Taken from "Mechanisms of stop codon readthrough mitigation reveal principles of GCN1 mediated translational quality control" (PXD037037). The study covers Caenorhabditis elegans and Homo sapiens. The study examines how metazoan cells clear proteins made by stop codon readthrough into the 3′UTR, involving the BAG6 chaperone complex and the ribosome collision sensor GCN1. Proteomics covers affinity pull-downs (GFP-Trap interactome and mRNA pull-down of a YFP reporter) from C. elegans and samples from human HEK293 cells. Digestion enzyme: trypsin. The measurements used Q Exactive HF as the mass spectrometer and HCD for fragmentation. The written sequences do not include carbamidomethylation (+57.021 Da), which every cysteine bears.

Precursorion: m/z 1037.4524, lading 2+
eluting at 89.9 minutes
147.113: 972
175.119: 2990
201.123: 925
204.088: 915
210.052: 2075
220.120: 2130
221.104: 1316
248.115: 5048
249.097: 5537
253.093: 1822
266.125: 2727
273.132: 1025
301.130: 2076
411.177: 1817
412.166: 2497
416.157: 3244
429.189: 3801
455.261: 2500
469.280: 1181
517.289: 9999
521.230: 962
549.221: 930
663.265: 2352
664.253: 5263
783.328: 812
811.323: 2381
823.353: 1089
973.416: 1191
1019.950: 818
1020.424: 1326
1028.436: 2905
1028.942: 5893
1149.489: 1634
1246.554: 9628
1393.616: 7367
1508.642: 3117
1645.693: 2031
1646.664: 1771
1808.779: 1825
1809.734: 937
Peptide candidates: unassigned